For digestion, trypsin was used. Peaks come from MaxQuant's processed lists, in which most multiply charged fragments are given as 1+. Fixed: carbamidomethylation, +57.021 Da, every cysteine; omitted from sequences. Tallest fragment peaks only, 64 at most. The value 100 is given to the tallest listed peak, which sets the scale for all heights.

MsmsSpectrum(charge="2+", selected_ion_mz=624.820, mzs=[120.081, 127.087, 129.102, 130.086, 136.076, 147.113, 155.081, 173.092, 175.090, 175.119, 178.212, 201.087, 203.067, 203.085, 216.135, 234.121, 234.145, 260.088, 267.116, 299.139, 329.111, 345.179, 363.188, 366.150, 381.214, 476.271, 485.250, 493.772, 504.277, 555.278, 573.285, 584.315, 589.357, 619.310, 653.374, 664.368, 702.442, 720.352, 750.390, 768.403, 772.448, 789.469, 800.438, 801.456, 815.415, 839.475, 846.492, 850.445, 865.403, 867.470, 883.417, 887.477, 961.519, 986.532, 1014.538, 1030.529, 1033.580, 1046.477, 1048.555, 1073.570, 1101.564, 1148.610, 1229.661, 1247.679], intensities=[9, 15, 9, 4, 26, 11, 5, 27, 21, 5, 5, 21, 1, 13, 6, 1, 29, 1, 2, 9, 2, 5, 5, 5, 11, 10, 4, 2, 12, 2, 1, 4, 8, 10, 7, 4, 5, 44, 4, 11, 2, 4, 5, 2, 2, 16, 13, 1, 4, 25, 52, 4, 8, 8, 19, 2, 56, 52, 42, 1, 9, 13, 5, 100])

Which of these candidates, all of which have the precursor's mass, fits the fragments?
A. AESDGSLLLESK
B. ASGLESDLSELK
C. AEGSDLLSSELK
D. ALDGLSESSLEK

Answer: A
Matched b and y fragment ions: 11 for A, 3 for B, 5 for C and 2 for D.

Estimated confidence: very strong, 99%
Matched peaks: 1048.555 -> y10, 234.145 -> y2, 173.092 -> a2, 201.087 -> b2, 846.492 -> y8, 147.113 -> y1, 476.271 -> y4, 129.102 -> y1-H2O, 589.357 -> y5, 961.519 -> y9, 216.135 -> y2-H2O, 363.188 -> y3, 345.179 -> y3-H2O, 702.442 -> y6, 130.086 -> y1-NH3, 789.469 -> y7, 772.448 -> y7-NH3, 260.088 -> internal-SDG